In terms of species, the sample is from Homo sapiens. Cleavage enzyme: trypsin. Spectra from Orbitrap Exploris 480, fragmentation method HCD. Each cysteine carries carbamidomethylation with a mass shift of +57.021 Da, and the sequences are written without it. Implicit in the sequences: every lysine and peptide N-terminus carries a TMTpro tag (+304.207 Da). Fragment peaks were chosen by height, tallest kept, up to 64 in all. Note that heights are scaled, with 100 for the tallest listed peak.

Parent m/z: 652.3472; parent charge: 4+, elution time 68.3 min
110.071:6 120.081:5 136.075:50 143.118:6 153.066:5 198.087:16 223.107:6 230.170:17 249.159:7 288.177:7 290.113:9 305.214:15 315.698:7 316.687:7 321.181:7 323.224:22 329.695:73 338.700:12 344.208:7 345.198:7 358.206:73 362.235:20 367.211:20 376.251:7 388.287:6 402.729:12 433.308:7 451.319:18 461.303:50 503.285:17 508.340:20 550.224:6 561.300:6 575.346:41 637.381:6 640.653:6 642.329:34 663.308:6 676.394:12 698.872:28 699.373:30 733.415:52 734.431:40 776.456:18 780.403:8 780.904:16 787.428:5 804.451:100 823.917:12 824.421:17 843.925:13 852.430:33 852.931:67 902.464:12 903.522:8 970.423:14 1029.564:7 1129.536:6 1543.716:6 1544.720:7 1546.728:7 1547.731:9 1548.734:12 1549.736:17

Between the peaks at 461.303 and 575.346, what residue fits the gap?
Difference 114.043, in line with asparagine (N) (residue mass 114.043).

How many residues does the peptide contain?
It has 19 residues.

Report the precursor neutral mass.
The neutral mass is 2605.360 Da, from (m/z − 1.00728) × 4.

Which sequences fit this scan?
GVNTGAVGSYIYDRDPEGK, probability 0.99

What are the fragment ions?
  136.08 imm(Y)
  305.21 intact tag
  362.24 b(1)
  433.31 a(2)
  451.32 y(1)
  461.30 b(2)
  503.29 y(6)^2
  508.34 y(2)
  550.22 int(YDRD)
  575.35 b(3)
  637.38 y(3)
  642.33 y(8)^2
  676.39 b(4)
  698.87 y(9)^2
  699.37 y(9)^2 isotope
  733.42 b(5)
  734.43 y(4)
  776.46 a(6)
  780.40 y(10)^2
  787.43 b(6)-NH3
  804.45 b(6)
  823.92 y(11)^2
  824.42 y(11)^2 isotope
  852.43 y(12)^2
  852.93 y(12)^2 isotope
  903.52 b(7)
  1029.56 b(9)-H2O

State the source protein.
Cysteine-rich protein 2 (CRIP2, P52943), residues 187 to 205.

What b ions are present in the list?
b1, b2, b3, b4, b5, b6 and b7.